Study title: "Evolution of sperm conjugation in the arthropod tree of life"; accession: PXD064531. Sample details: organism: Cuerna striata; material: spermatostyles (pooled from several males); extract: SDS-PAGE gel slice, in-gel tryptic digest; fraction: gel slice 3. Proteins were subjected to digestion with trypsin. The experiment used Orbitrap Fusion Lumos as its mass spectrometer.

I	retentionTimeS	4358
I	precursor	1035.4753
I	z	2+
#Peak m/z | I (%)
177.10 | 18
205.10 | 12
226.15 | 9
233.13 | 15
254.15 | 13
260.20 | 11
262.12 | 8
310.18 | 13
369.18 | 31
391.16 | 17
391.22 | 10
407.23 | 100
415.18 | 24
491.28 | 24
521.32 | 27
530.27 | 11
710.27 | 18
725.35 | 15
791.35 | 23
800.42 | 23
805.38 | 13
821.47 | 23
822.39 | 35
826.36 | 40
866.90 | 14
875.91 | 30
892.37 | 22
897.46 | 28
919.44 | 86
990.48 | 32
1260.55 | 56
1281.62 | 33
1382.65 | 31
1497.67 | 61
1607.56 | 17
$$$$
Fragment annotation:
260.20	y2
491.28	y5
725.35	y7
822.39	y8
919.44	y9
990.48	y10
1382.65	y13
1497.67	y14
875.91	y17^2+
205.10	b2
866.90	y17-18^2+
177.10	a2
254.15	internal PGV
369.18	internal DPGV
Candidate: GFDPGVDTYQAPPPDGSSLK + a sodium ion in place of a proton (+21.982 Da) (site open) (prob. 90%)
Protein match: aconitate hydratase (g.37025, A0A1B6G2I2) | Residues: 309-328 | Measured neutral mass: 2068.936 Da